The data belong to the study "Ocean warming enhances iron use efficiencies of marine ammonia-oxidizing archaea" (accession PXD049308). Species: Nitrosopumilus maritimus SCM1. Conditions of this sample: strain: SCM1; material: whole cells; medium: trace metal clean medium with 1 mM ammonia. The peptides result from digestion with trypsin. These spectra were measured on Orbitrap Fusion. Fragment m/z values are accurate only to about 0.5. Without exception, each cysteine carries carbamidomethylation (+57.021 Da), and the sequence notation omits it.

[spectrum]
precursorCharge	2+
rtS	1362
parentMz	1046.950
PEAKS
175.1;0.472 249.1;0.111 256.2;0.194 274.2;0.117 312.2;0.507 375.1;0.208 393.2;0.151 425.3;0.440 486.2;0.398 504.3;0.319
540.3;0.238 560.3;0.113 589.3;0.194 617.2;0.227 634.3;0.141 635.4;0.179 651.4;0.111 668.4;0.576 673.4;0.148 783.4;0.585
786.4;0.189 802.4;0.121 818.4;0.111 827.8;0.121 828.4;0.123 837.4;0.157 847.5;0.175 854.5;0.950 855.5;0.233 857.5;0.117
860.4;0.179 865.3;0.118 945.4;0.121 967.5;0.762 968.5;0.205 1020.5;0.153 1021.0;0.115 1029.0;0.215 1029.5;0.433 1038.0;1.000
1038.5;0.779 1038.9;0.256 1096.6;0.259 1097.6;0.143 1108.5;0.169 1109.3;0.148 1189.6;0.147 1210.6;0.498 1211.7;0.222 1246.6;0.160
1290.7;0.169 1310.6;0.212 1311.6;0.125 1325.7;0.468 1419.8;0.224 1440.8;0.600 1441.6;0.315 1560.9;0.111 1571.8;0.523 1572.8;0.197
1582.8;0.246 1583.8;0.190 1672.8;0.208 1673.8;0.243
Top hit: EGSFTMDDNELADQDIHR (99%)
Mods: none; Molecular formula: C85H129N25O35S; Calculated mass: 2091.8804 Da; Cleavages seen: 15 of 17; Taxon: Nitrosopumilus maritimus
Marked peaks: 175.1 -> y1 | 256.2 -> b3-H2O | 274.2 -> b3 | 312.2 -> y2 | 393.2 -> a4 | 425.3 -> y3 | 504.3 -> b5-H2O | 540.3 -> y4 | 635.4 -> b6-H2O | 651.4 -> y5-NH3 | 668.4 -> y5 | 783.4 -> y6 | 786.4 -> y13 2+ | 854.5 -> y7 | 855.5 -> y7 isotope | 865.3 -> b8-H2O | 967.5 -> y8 | 968.5 -> y8 isotope | 1038.0 -> prec-H2O 2+ | 1096.6 -> y9 | 1097.6 -> y9 isotope | 1108.5 -> b10-H2O | 1109.3 -> b10-H2O isotope | 1210.6 -> y10 | 1211.7 -> y10 isotope | 1310.6 -> b12 | 1311.6 -> b12 isotope | 1325.7 -> y11 | 1440.8 -> y12 | 1441.6 -> y12 isotope | 1571.8 -> y13 | 1572.8 -> y13 isotope | 1672.8 -> y14 | 1673.8 -> y14 isotope